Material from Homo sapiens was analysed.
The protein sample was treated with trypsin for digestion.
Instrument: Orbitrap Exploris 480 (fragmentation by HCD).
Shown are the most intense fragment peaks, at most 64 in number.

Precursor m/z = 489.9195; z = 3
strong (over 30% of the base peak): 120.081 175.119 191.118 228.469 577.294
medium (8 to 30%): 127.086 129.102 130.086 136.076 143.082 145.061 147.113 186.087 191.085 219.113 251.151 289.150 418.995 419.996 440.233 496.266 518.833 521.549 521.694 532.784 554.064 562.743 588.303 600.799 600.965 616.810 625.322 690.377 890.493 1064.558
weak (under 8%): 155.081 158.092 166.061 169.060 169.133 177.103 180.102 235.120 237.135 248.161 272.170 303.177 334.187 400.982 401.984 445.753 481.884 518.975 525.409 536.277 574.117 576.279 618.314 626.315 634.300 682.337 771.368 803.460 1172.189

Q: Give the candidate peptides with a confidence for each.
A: AFGQSSSLIHHQR [0.99]

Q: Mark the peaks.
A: y1 at 175.119, y2 at 303.177, y3 at 440.233, y4 at 577.294, y4++ at 289.150, y5 at 690.377, y6 at 803.460, y7 at 890.493, y7++ at 445.753, y9 at 1064.558, y9++ at 532.784, y11++ at 625.322, b2 at 219.113, y1-NH3 at 158.092, y10-NH3++ at 588.303, y11-NH3++ at 616.810, a2 at 191.118, GQ internal at 186.087, IH internal at 251.151, imm F at 120.081

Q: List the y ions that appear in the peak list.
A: y1, y2, y3, y4, y5, y6, y7, y9 and y11.

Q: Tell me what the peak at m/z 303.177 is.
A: m/z 303.177 is identified as y2, representing the last 2 residues (QR), charge 1+.